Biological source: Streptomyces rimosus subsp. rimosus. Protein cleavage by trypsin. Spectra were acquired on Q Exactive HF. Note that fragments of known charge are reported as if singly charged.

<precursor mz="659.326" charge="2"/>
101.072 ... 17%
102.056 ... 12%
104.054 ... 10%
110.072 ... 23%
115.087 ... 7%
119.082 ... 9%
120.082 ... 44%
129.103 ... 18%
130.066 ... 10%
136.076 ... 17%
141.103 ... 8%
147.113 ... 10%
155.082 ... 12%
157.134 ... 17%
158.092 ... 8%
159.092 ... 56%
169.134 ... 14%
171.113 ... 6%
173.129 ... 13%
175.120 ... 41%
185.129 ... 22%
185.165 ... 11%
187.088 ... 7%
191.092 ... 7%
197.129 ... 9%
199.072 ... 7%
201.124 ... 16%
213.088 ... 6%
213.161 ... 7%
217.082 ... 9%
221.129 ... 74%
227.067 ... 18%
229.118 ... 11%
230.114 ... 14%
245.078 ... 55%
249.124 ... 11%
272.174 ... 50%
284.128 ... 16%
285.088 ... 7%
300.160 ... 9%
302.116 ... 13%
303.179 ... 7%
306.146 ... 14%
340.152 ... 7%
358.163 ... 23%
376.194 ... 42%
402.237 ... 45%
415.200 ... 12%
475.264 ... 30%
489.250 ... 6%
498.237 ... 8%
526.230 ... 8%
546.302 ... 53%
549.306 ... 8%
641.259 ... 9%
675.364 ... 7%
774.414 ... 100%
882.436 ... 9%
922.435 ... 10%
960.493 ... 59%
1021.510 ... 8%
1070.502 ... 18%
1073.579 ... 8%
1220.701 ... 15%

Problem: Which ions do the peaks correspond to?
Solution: 175.120 = y1 | 376.194 = y4 | 475.264 = y5 | 546.302 = y6 | 774.414 = y8 | 960.493 = y9 | 1073.579 = y10 | 245.078 = b2 | 358.163 = b3 | 158.092 = y1-NH3 | 227.067 = b2-H2O | 340.152 = b3-H2O | 526.230 = b4-H2O | 641.259 = b5-H2O | 102.056 = a1 | 217.082 = a2 | 157.134 = int. LA-CO | 171.113 = int. AV | 185.129 = int. LA | 201.124 = int. DL-CO | 229.118 = int. DL | 302.116 = int. WD | 415.200 = int. DLW | 159.092 = imm W

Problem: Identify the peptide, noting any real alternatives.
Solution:
1. EDLWDLAVGGSR, 99%

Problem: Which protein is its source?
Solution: Metal-dependent hydrolase (SRIMR7_06975, A0ABY3YVN9), residues 337 to 348.

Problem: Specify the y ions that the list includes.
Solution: y1, y4, y5, y6, y8, y9 and y10.

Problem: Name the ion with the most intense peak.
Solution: m/z 774.414 is labelled y8, which refers to the last 8 residues (DLAVGGSR), charge 1+.

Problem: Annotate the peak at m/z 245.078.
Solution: m/z 245.078 = b2; the first 2 residues (ED), charge 1+.